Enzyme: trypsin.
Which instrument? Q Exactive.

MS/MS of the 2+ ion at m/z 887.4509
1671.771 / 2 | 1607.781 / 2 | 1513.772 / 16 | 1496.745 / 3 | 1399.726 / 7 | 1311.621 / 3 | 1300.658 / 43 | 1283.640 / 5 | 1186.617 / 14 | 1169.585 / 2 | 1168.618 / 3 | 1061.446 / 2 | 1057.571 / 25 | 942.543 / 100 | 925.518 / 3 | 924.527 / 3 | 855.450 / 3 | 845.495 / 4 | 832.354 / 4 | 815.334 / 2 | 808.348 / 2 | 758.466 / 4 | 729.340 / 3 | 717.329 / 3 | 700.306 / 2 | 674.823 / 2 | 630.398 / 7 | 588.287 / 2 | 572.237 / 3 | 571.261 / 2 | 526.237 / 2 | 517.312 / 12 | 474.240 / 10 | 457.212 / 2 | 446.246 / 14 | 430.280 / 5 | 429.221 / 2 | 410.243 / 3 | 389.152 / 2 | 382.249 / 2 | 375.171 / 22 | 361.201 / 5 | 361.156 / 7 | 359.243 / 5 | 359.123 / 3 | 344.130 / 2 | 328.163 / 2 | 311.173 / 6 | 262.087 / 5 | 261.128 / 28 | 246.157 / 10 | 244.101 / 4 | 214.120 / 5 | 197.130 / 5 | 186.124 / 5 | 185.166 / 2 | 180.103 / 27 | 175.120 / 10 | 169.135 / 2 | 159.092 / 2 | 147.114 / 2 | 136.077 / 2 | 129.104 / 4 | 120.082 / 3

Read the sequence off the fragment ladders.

Precursor record: m/z 887.4509 | charge 2+ | neutral mass 1772.887 Da.

y series, C-terminal end first, starting from the mass of water plus a proton (19.018):
y1 175.120: +156.102 = R
y2 246.157: +71.037 = A
y3 359.243: +113.086 = L/I
y4 430.280: +71.037 = A
y5 517.312: +87.032 = S
y6 630.398: +113.086 = L/I
y8 845.495: +215.097 = a gap, perhaps N + T, or Q + S
y9 942.543: +97.048 = P
y10 1057.571: +115.028 = D
y11 1186.617: +129.046 = E
y12 1300.658: +114.041 = N
y13 1399.726: +99.068 = V
y14 1513.772: +114.046 = N
Final y -> MH+: 260.12 = a gap, perhaps L/I + M(+15.99), or P + Y

b ions read from the N-terminal end; the starting point is a proton (1.007):
b2 261.128: +260.121 = a gap, perhaps L/I + M(+15.99), or P + Y
b3 375.171: +114.043 = N
b4 474.240: +99.069 = V
b5 588.287: +114.047 = N
b6 717.329: +129.042 = E
b7 832.354: +115.025 = D

That gives (260.121 Da)NVNEDP(215.097 Da)LSALAR; these steps do not settle the rest. L = Leu or Ile.

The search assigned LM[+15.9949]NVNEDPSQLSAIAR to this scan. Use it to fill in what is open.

260.121 = LM[+15.9949] (calculated 260.119)
215.097 = SQ (calculated 215.091)
Peptide mass: 1772.873 Da (calculated).

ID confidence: 99%
Annotation: y1 175.120, int NV-CO 186.124, b2-CH4SO 197.130, int NV 214.120, y2 246.157, b2 261.128, int M[+15.9949]N 262.087, b3-CH4SO 311.173, int NVN 328.163, int NED 359.123, y3 359.243, int M[+15.9949]NV 361.156, b3 375.171, b4-CH4SO 410.243, y4 430.280, a4 446.246, b4-NH3 457.212, b4 474.240, y5 517.312, b5-NH3 571.261, b5 588.287, y6 630.398, b6-NH3 700.306, b6 717.329, b7-NH3 815.334, b7 832.354, y8 845.495, p-CH4SO²⁺ 855.450, y9-H2O 924.527, y9-NH3 925.518, y9 942.543, y10 1057.571, y11-NH3 1169.585, y11 1186.617, y12-NH3 1283.640, y12 1300.658, y13 1399.726, y14-NH3 1496.745, y14 1513.772